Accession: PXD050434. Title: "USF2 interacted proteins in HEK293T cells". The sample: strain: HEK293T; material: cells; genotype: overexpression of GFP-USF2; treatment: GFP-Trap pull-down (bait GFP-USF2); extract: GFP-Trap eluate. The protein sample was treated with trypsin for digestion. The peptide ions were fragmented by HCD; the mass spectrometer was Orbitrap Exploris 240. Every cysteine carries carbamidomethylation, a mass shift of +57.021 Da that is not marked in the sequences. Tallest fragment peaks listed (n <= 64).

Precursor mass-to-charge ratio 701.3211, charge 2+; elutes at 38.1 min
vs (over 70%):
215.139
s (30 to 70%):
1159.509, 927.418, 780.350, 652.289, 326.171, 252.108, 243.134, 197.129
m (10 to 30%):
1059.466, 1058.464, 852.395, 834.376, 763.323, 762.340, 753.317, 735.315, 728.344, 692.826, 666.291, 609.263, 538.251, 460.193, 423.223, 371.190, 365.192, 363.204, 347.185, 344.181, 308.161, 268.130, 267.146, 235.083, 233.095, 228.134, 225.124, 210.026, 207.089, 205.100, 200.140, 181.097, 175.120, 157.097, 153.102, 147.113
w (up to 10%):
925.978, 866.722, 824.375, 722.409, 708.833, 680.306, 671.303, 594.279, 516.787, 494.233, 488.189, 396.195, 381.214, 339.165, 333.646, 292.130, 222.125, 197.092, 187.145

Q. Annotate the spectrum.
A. {"147.11": "y1 +K", "423.22": "y3 +FE", "538.25": "y4 +D", "652.29": "y5 +N", "780.35": "y6 +Q", "927.42": "y7 +F", "1058.46": "y8 +M", "1159.51": "y9 +T", "243.13": "b2 +EL", "344.18": "b3 +T", "762.34": "y6-H2O", "763.32": "y6-NH3", "225.12": "b2-H2O", "326.17": "b3-H2O", "215.14": "a2", "205.10": "int. TM-CO", "233.10": "int. TM"}

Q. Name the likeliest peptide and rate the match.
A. ELTMFQNDFEK (prob. 99%)

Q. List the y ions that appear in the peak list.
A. y1, y3, y4, y5, y6, y7, y8 and y9.

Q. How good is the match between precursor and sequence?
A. Expected m/z 701.3214; deviation -0.4 ppm.

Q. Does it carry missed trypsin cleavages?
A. Missed cleavages: none.

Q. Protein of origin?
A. Centriole and centriolar satellite protein OFD1 (OFD1, O75665), residues 241 to 251.